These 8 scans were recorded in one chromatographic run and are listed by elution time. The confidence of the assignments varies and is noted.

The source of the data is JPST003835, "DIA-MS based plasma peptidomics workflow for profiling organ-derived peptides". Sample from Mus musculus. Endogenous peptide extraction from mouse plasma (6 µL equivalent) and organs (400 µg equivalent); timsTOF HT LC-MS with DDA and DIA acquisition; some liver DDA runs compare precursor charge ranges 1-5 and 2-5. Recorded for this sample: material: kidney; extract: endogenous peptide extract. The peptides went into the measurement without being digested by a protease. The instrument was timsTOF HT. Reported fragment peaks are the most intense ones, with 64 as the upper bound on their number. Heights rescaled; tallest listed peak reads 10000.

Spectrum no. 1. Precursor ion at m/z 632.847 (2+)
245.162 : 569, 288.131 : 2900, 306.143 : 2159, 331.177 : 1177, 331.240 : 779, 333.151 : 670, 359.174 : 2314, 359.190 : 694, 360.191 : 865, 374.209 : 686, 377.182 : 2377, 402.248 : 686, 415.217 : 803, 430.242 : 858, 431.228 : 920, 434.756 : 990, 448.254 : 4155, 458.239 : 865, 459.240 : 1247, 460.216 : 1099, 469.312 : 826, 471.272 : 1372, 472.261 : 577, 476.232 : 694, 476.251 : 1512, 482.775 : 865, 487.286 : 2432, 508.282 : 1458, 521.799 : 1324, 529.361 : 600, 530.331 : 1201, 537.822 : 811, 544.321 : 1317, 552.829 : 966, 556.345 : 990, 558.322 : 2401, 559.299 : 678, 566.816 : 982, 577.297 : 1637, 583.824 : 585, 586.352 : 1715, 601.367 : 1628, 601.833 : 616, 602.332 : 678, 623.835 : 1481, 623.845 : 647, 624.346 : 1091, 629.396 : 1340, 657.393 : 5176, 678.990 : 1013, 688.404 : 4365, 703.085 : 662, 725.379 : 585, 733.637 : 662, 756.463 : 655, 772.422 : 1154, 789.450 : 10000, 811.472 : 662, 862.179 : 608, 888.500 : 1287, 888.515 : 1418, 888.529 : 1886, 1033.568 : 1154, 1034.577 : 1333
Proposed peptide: FGTAVTSAKVAVN
P(correct): 99%
Mods: none
Share of listed intensity explained: 48%
Stretches of unproven order: F1-T3, K9-A11
Assignments:
245.162 : 569 = none, 288.131 : 2900 = none, 306.143 : 2159 = b3, 331.177 : 1177 = none, 331.240 : 779 = none, 333.151 : 670 = none, 359.174 : 2314 = b4-H2O, 359.190 : 694 = internal-AVTS, 360.191 : 865 = none, 374.209 : 686 = none, 377.182 : 2377 = b4, 402.248 : 686 = none, 415.217 : 803 = none, 430.242 : 858 = none, 431.228 : 920 = none, 434.756 : 990 = none, 448.254 : 4155 = a5, 458.239 : 865 = b5-H2O, 459.240 : 1247 = none, 460.216 : 1099 = none, 469.312 : 826 = none, 471.272 : 1372 = y10-H2O++, 472.261 : 577 = none, 476.232 : 694 = none, 476.251 : 1512 = b5, 482.775 : 865 = none, 487.286 : 2432 = none, 508.282 : 1458 = b11-H2O++, 521.799 : 1324 = y11-H2O++, 529.361 : 600 = none, 530.331 : 1201 = y5, 537.822 : 811 = none, 544.321 : 1317 = none, 552.829 : 966 = none, 556.345 : 990 = none, 558.322 : 2401 = none, 559.299 : 678 = none, 566.816 : 982 = b12++, 577.297 : 1637 = b6, 583.824 : 585 = none, 586.352 : 1715 = none, 601.367 : 1628 = y6, 601.833 : 616 = none, 602.332 : 678 = none, 623.835 : 1481 = none, 623.845 : 647 = precursor-H2O++, 624.346 : 1091 = none, 629.396 : 1340 = none, 657.393 : 5176 = none, 678.990 : 1013 = none, 688.404 : 4365 = y7, 703.085 : 662 = none, 725.379 : 585 = none, 733.637 : 662 = none, 756.463 : 655 = none, 772.422 : 1154 = y8-NH3, 789.450 : 10000 = y8, 811.472 : 662 = none, 862.179 : 608 = none, 888.500 : 1287 = none, 888.515 : 1418 = y9, 888.529 : 1886 = none, 1033.568 : 1154 = b11, 1034.577 : 1333 = b11 M+1

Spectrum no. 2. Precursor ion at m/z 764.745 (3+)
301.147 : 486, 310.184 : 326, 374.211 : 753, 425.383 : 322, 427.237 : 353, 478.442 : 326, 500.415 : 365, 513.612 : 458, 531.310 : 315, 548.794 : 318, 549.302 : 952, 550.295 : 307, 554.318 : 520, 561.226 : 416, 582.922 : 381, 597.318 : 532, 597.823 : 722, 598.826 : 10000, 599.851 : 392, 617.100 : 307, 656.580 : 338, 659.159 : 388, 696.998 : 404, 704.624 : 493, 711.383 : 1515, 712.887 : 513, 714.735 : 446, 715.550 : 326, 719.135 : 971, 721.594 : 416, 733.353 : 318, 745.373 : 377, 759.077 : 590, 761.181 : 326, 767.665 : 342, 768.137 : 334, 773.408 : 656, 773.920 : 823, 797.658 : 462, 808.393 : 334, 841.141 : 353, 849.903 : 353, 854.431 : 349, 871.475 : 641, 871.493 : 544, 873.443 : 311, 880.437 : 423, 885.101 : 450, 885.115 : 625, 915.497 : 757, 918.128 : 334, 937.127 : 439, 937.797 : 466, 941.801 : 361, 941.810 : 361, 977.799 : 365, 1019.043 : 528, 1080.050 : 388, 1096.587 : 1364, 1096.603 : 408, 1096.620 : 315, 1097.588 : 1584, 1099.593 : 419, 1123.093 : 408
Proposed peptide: TRPPGPPPAPQPPSPAPSPPPRP
P(correct): 60%
Assignments:
301.147 : 486 = none, 310.184 : 326 = none, 374.211 : 753 = y7++, 425.383 : 322 = none, 427.237 : 353 = b9-H2O++, 478.442 : 326 = none, 500.415 : 365 = none, 513.612 : 458 = none, 531.310 : 315 = none, 548.794 : 318 = b11++, 549.302 : 952 = none, 550.295 : 307 = y11++, 554.318 : 520 = none, 561.226 : 416 = none, 582.922 : 381 = none, 597.318 : 532 = b12++, 597.823 : 722 = b12++ M+1, 598.826 : 10000 = y12++, 599.851 : 392 = none, 617.100 : 307 = none, 656.580 : 338 = none, 659.159 : 388 = none, 696.998 : 404 = none, 704.624 : 493 = none, 711.383 : 1515 = y14++, 712.887 : 513 = none, 714.735 : 446 = none, 715.550 : 326 = none, 719.135 : 971 = none, 721.594 : 416 = none, 733.353 : 318 = none, 745.373 : 377 = none, 759.077 : 590 = precursor-NH3+++, 761.181 : 326 = none, 767.665 : 342 = none, 768.137 : 334 = none, 773.408 : 656 = b16++, 773.920 : 823 = none, 797.658 : 462 = none, 808.393 : 334 = none, 841.141 : 353 = none, 849.903 : 353 = none, 854.431 : 349 = none, 871.475 : 641 = b9, 871.493 : 544 = none, 873.443 : 311 = none, 880.437 : 423 = none, 885.101 : 450 = none, 885.115 : 625 = none, 915.497 : 757 = y9, 918.128 : 334 = none, 937.127 : 439 = none, 937.797 : 466 = none, 941.801 : 361 = none, 941.810 : 361 = none, 977.799 : 365 = none, 1019.043 : 528 = none, 1080.050 : 388 = none, 1096.587 : 1364 = b11, 1096.603 : 408 = none, 1096.620 : 315 = none, 1097.588 : 1584 = b11 M+1, 1099.593 : 419 = y11, 1123.093 : 408 = none

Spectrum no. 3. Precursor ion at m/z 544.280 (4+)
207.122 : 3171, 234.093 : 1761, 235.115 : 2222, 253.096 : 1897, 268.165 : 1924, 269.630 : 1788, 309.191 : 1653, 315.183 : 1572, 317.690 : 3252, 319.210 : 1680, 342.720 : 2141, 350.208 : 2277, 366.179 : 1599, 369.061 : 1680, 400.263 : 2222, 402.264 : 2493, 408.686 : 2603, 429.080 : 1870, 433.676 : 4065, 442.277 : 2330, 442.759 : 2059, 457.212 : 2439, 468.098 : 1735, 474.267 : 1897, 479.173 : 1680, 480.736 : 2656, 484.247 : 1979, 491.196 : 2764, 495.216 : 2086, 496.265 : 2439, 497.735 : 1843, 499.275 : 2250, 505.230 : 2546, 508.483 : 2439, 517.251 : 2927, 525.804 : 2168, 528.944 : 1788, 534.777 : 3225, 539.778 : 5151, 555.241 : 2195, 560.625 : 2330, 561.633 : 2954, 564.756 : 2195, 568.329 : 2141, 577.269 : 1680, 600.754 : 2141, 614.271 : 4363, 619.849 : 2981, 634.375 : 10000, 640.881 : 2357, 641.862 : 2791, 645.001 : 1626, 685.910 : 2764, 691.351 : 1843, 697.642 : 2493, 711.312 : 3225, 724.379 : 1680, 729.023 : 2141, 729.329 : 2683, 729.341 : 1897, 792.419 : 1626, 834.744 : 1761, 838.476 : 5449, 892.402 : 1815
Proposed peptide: ELHDPHYFSPIGFPHKRP
P(correct): 90%
Mods: none
Share of listed intensity explained: 31%
Stretches of unproven order: E1-D4, P5-H6, P10-I11, G12-F13, P14-H15, K16-P18
Assignments:
207.122 : 3171 = none, 234.093 : 1761 = none, 235.115 : 2222 = none, 253.096 : 1897 = none, 268.165 : 1924 = internal-PIG, 269.630 : 1788 = none, 309.191 : 1653 = none, 315.183 : 1572 = none, 317.690 : 3252 = y5++, 319.210 : 1680 = none, 342.720 : 2141 = none, 350.208 : 2277 = y9+++, 366.179 : 1599 = internal-LHD, 369.061 : 1680 = none, 400.263 : 2222 = y3, 402.264 : 2493 = none, 408.686 : 2603 = none, 429.080 : 1870 = none, 433.676 : 4065 = none, 442.277 : 2330 = none, 442.759 : 2059 = none, 457.212 : 2439 = none, 468.098 : 1735 = none, 474.267 : 1897 = none, 479.173 : 1680 = none, 480.736 : 2656 = none, 484.247 : 1979 = none, 491.196 : 2764 = none, 495.216 : 2086 = b4, 496.265 : 2439 = none, 497.735 : 1843 = none, 499.275 : 2250 = none, 505.230 : 2546 = none, 508.483 : 2439 = none, 517.251 : 2927 = none, 525.804 : 2168 = none, 528.944 : 1788 = none, 534.777 : 3225 = none, 539.778 : 5151 = precursor-H2O++++, 555.241 : 2195 = none, 560.625 : 2330 = y14+++, 561.633 : 2954 = none, 564.756 : 2195 = none, 568.329 : 2141 = y10++, 577.269 : 1680 = none, 600.754 : 2141 = none, 614.271 : 4363 = none, 619.849 : 2981 = none, 634.375 : 10000 = y5, 640.881 : 2357 = none, 641.862 : 2791 = y11++, 645.001 : 1626 = none, 685.910 : 2764 = none, 691.351 : 1843 = none, 697.642 : 2493 = none, 711.312 : 3225 = b6-H2O, 724.379 : 1680 = none, 729.023 : 2141 = none, 729.329 : 2683 = b6, 729.341 : 1897 = none, 792.419 : 1626 = none, 834.744 : 1761 = none, 838.476 : 5449 = y7, 892.402 : 1815 = b7

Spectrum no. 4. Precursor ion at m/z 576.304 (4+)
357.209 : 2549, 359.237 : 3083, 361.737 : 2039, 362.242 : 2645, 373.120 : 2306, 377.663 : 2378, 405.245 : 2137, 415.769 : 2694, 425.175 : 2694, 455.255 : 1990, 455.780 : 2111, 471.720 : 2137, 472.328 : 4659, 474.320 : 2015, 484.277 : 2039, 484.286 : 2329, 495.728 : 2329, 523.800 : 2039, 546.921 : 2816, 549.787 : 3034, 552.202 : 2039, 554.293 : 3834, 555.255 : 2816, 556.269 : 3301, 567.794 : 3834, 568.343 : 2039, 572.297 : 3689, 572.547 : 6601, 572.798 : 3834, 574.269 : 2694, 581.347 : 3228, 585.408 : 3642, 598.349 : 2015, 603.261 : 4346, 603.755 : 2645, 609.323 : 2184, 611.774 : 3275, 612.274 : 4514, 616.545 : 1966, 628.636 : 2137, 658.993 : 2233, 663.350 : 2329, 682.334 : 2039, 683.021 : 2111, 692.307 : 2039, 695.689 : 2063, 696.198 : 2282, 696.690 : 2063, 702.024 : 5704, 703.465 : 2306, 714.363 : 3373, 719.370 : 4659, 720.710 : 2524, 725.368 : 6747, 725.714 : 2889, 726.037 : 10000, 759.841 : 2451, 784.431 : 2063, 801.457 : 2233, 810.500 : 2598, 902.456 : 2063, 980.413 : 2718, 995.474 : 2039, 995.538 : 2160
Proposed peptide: KAGSRYEDSNNLGTSHLLRLA
P(correct): 90%
Mods: none
Share of listed intensity explained: 21%
Stretches of unproven order: A2-Y6, E7-N11, T14-S15, R19-A21
Assignments:
357.209 : 2549 = none, 359.237 : 3083 = y3, 361.737 : 2039 = y6++, 362.242 : 2645 = none, 373.120 : 2306 = none, 377.663 : 2378 = none, 405.245 : 2137 = none, 415.769 : 2694 = none, 425.175 : 2694 = none, 455.255 : 1990 = none, 455.780 : 2111 = y8++, 471.720 : 2137 = none, 472.328 : 4659 = y4, 474.320 : 2015 = none, 484.277 : 2039 = none, 484.286 : 2329 = y9++, 495.728 : 2329 = none, 523.800 : 2039 = none, 546.921 : 2816 = none, 549.787 : 3034 = none, 552.202 : 2039 = none, 554.293 : 3834 = none, 555.255 : 2816 = none, 556.269 : 3301 = none, 567.794 : 3834 = none, 568.343 : 2039 = none, 572.297 : 3689 = none, 572.547 : 6601 = none, 572.798 : 3834 = none, 574.269 : 2694 = none, 581.347 : 3228 = none, 585.408 : 3642 = y5, 598.349 : 2015 = none, 603.261 : 4346 = b11-NH3++, 603.755 : 2645 = none, 609.323 : 2184 = none, 611.774 : 3275 = b11++, 612.274 : 4514 = b11++ M+1, 616.545 : 1966 = none, 628.636 : 2137 = none, 658.993 : 2233 = none, 663.350 : 2329 = b6, 682.334 : 2039 = none, 683.021 : 2111 = none, 692.307 : 2039 = none, 695.689 : 2063 = none, 696.198 : 2282 = none, 696.690 : 2063 = none, 702.024 : 5704 = none, 703.465 : 2306 = none, 714.363 : 3373 = none, 719.370 : 4659 = none, 720.710 : 2524 = none, 725.368 : 6747 = y20+++, 725.714 : 2889 = none, 726.037 : 10000 = none, 759.841 : 2451 = none, 784.431 : 2063 = none, 801.457 : 2233 = none, 810.500 : 2598 = none, 902.456 : 2063 = none, 980.413 : 2718 = none, 995.474 : 2039 = none, 995.538 : 2160 = none

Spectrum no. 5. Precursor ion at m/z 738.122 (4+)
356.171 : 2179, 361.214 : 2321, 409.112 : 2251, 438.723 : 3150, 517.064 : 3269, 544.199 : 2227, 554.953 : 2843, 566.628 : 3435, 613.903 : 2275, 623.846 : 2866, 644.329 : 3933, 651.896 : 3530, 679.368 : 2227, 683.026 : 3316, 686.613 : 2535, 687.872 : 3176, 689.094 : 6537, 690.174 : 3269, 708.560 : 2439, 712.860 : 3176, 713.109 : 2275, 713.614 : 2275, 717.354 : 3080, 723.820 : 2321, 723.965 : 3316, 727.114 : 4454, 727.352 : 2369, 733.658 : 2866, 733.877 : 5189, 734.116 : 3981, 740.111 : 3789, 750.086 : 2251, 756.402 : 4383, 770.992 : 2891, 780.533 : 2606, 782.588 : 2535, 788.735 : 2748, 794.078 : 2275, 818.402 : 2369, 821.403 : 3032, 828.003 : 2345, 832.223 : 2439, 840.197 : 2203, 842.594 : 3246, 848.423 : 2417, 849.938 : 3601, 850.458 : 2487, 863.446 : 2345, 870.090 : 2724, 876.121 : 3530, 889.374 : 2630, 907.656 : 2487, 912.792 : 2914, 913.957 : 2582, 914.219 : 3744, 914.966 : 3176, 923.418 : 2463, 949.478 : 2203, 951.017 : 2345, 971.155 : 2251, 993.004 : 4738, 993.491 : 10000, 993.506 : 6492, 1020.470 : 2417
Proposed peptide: TPKFDQTFSAEWHQWKSTHRRLY
P(correct): 90%
Mods: none
Share of listed intensity explained: 18%
Stretches of unproven order: T1-Q6, W15-Y23
Assignments:
356.171 : 2179 = none, 361.214 : 2321 = none, 409.112 : 2251 = none, 438.723 : 3150 = none, 517.064 : 3269 = none, 544.199 : 2227 = none, 554.953 : 2843 = none, 566.628 : 3435 = y12+++, 613.903 : 2275 = none, 623.846 : 2866 = y9++, 644.329 : 3933 = none, 651.896 : 3530 = none, 679.368 : 2227 = none, 683.026 : 3316 = none, 686.613 : 2535 = none, 687.872 : 3176 = y10++, 689.094 : 6537 = none, 690.174 : 3269 = none, 708.560 : 2439 = none, 712.860 : 3176 = none, 713.109 : 2275 = none, 713.614 : 2275 = none, 717.354 : 3080 = b6, 723.820 : 2321 = none, 723.965 : 3316 = none, 727.114 : 4454 = none, 727.352 : 2369 = none, 733.658 : 2866 = none, 733.877 : 5189 = none, 734.116 : 3981 = none, 740.111 : 3789 = none, 750.086 : 2251 = none, 756.402 : 4383 = y11++, 770.992 : 2891 = none, 780.533 : 2606 = none, 782.588 : 2535 = none, 788.735 : 2748 = none, 794.078 : 2275 = none, 818.402 : 2369 = b7, 821.403 : 3032 = none, 828.003 : 2345 = none, 832.223 : 2439 = none, 840.197 : 2203 = none, 842.594 : 3246 = none, 848.423 : 2417 = none, 849.938 : 3601 = none, 850.458 : 2487 = none, 863.446 : 2345 = none, 870.090 : 2724 = none, 876.121 : 3530 = none, 889.374 : 2630 = none, 907.656 : 2487 = none, 912.792 : 2914 = none, 913.957 : 2582 = y13++, 914.219 : 3744 = none, 914.966 : 3176 = none, 923.418 : 2463 = none, 949.478 : 2203 = y14++, 951.017 : 2345 = none, 971.155 : 2251 = none, 993.004 : 4738 = y15++, 993.491 : 10000 = none, 993.506 : 6492 = y15++ M+1, 1020.470 : 2417 = none

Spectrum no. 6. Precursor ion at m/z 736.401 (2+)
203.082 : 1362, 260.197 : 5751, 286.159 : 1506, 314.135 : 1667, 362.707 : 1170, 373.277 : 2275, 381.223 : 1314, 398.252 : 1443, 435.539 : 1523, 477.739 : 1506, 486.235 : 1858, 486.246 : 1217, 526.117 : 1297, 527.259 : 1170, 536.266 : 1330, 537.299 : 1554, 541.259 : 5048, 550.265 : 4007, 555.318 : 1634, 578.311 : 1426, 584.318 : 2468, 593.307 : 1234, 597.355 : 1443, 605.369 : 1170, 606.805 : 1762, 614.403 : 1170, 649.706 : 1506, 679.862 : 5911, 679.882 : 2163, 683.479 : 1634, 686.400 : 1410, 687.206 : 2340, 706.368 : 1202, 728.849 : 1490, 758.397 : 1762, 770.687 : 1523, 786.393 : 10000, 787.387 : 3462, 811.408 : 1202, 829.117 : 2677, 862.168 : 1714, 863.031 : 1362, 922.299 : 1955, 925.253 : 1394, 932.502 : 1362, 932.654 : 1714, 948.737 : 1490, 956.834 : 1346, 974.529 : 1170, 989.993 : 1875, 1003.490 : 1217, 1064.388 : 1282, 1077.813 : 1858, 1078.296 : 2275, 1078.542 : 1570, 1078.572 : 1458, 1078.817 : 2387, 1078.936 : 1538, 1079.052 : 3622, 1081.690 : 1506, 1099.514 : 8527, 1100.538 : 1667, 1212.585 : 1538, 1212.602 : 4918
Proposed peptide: AGLRGEAMPSELKL
P(correct): 90%
Mods: none
Share of listed intensity explained: 39%
Stretches of unproven order: A1-R4, G5-E6, A7-M8, P9-E11, K13-L14
Assignments:
203.082 : 1362 = none, 260.197 : 5751 = y2, 286.159 : 1506 = none, 314.135 : 1667 = internal-PSE, 362.707 : 1170 = none, 373.277 : 2275 = y3, 381.223 : 1314 = b4-NH3, 398.252 : 1443 = b4, 435.539 : 1523 = none, 477.739 : 1506 = none, 486.235 : 1858 = none, 486.246 : 1217 = none, 526.117 : 1297 = none, 527.259 : 1170 = none, 536.266 : 1330 = none, 537.299 : 1554 = none, 541.259 : 5048 = b11-H2O++, 550.265 : 4007 = b11++, 555.318 : 1634 = internal-PSELK, 578.311 : 1426 = none, 584.318 : 2468 = b6, 593.307 : 1234 = none, 597.355 : 1443 = none, 605.369 : 1170 = none, 606.805 : 1762 = b12++, 614.403 : 1170 = none, 649.706 : 1506 = none, 679.862 : 5911 = none, 679.882 : 2163 = none, 683.479 : 1634 = none, 686.400 : 1410 = y6, 687.206 : 2340 = none, 706.368 : 1202 = none, 728.849 : 1490 = none, 758.397 : 1762 = a8, 770.687 : 1523 = none, 786.393 : 10000 = b8, 787.387 : 3462 = none, 811.408 : 1202 = none, 829.117 : 2677 = none, 862.168 : 1714 = none, 863.031 : 1362 = none, 922.299 : 1955 = none, 925.253 : 1394 = none, 932.502 : 1362 = none, 932.654 : 1714 = none, 948.737 : 1490 = none, 956.834 : 1346 = none, 974.529 : 1170 = none, 989.993 : 1875 = none, 1003.490 : 1217 = none, 1064.388 : 1282 = none, 1077.813 : 1858 = none, 1078.296 : 2275 = none, 1078.542 : 1570 = none, 1078.572 : 1458 = none, 1078.817 : 2387 = none, 1078.936 : 1538 = none, 1079.052 : 3622 = none, 1081.690 : 1506 = none, 1099.514 : 8527 = b11, 1100.538 : 1667 = none, 1212.585 : 1538 = none, 1212.602 : 4918 = b12

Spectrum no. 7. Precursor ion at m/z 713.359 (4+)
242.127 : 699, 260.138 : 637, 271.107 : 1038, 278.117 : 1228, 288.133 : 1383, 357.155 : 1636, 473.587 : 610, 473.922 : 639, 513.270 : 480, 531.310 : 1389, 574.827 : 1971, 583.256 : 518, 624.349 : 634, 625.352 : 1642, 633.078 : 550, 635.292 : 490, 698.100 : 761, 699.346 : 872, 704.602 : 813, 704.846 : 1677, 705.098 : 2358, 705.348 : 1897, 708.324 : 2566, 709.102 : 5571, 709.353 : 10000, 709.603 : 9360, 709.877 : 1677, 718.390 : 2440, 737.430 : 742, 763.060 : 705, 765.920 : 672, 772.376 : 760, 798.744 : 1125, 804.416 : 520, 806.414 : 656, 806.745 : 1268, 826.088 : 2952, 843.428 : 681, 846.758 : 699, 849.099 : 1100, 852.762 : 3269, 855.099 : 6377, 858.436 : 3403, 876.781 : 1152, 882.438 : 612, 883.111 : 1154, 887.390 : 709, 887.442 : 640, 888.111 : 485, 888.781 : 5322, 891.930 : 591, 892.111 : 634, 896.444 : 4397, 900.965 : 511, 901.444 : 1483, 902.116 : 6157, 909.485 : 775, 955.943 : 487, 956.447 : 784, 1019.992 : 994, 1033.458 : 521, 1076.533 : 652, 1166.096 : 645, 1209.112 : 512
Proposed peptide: WTSPQVIKETHKPLGDWRYSYMQ
P(correct): 99%
Mods: none
Share of listed intensity explained: 62%
Stretches of unproven order: P4-V6, E9-H11, P13-D16, W17-Y21
Assignments:
242.127 : 699 = none, 260.138 : 637 = a2, 271.107 : 1038 = none, 278.117 : 1228 = y2, 288.133 : 1383 = b2, 357.155 : 1636 = b3-H2O, 473.587 : 610 = none, 473.922 : 639 = none, 513.270 : 480 = none, 531.310 : 1389 = none, 574.827 : 1971 = none, 583.256 : 518 = b5-NH3, 624.349 : 634 = none, 625.352 : 1642 = none, 633.078 : 550 = none, 635.292 : 490 = none, 698.100 : 761 = none, 699.346 : 872 = b6, 704.602 : 813 = none, 704.846 : 1677 = none, 705.098 : 2358 = none, 705.348 : 1897 = none, 708.324 : 2566 = y11++, 709.102 : 5571 = precursor-NH3++++, 709.353 : 10000 = precursor-NH3++++ M+1, 709.603 : 9360 = precursor-NH3++++ M+2, 709.877 : 1677 = b12-NH3++, 718.390 : 2440 = b12++, 737.430 : 742 = none, 763.060 : 705 = none, 765.920 : 672 = none, 772.376 : 760 = y12++, 798.744 : 1125 = none, 804.416 : 520 = none, 806.414 : 656 = none, 806.745 : 1268 = none, 826.088 : 2952 = y20+++, 843.428 : 681 = none, 846.758 : 699 = none, 849.099 : 1100 = none, 852.762 : 3269 = none, 855.099 : 6377 = y21+++, 858.436 : 3403 = b21+++, 876.781 : 1152 = none, 882.438 : 612 = none, 883.111 : 1154 = none, 887.390 : 709 = none, 887.442 : 640 = none, 888.111 : 485 = none, 888.781 : 5322 = y22+++, 891.930 : 591 = none, 892.111 : 634 = none, 896.444 : 4397 = none, 900.965 : 511 = b16-NH3++, 901.444 : 1483 = none, 902.116 : 6157 = b22+++, 909.485 : 775 = b16++, 955.943 : 487 = y15++, 956.447 : 784 = y15++ M+1, 1019.992 : 994 = y16++, 1033.458 : 521 = y7, 1076.533 : 652 = y17++, 1166.096 : 645 = none, 1209.112 : 512 = none

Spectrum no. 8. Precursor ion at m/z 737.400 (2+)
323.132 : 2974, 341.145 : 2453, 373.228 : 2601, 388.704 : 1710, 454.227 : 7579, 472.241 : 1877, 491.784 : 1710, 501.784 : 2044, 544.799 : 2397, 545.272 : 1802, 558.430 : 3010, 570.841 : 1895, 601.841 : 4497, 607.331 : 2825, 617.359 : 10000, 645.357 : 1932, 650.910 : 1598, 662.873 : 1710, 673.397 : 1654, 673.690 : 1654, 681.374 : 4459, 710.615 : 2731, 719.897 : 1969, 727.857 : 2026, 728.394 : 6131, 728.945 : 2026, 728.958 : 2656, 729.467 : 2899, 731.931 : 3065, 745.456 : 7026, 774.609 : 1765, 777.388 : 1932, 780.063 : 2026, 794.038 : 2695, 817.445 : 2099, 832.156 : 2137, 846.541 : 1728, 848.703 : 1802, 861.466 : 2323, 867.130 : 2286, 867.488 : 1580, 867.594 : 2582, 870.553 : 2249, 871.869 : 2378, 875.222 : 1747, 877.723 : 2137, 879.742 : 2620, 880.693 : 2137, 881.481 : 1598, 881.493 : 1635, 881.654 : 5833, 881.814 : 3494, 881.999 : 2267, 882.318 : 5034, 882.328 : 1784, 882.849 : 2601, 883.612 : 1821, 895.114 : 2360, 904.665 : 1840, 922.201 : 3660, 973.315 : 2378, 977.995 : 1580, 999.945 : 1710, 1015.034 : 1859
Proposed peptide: (+42.01)-AASSLEQKLSRLE
P(correct): 99%
Mods: acetylation on the N-terminus
Share of listed intensity explained: 28%
Stretches of unproven order: A1-A2, S4-L5, E6-Q7, L9-R11, L12-E13
Assignments:
323.132 : 2974 = none, 341.145 : 2453 = b4-H2O, 373.228 : 2601 = y6++, 388.704 : 1710 = none, 454.227 : 7579 = b5-H2O, 472.241 : 1877 = b5, 491.784 : 1710 = none, 501.784 : 2044 = y8++, 544.799 : 2397 = none, 545.272 : 1802 = none, 558.430 : 3010 = none, 570.841 : 1895 = none, 601.841 : 4497 = y10++, 607.331 : 2825 = b11++, 617.359 : 10000 = y5, 645.357 : 1932 = y11++, 650.910 : 1598 = none, 662.873 : 1710 = none, 673.397 : 1654 = none, 673.690 : 1654 = none, 681.374 : 4459 = none, 710.615 : 2731 = none, 719.897 : 1969 = none, 727.857 : 2026 = none, 728.394 : 6131 = precursor-H2O++, 728.945 : 2026 = none, 728.958 : 2656 = none, 729.467 : 2899 = none, 731.931 : 3065 = none, 745.456 : 7026 = y6, 774.609 : 1765 = none, 777.388 : 1932 = none, 780.063 : 2026 = none, 794.038 : 2695 = none, 817.445 : 2099 = none, 832.156 : 2137 = none, 846.541 : 1728 = none, 848.703 : 1802 = none, 861.466 : 2323 = none, 867.130 : 2286 = none, 867.488 : 1580 = none, 867.594 : 2582 = none, 870.553 : 2249 = none, 871.869 : 2378 = none, 875.222 : 1747 = none, 877.723 : 2137 = none, 879.742 : 2620 = none, 880.693 : 2137 = none, 881.481 : 1598 = none, 881.493 : 1635 = none, 881.654 : 5833 = none, 881.814 : 3494 = none, 881.999 : 2267 = none, 882.318 : 5034 = none, 882.328 : 1784 = none, 882.849 : 2601 = none, 883.612 : 1821 = none, 895.114 : 2360 = none, 904.665 : 1840 = none, 922.201 : 3660 = none, 973.315 : 2378 = none, 977.995 : 1580 = none, 999.945 : 1710 = none, 1015.034 : 1859 = none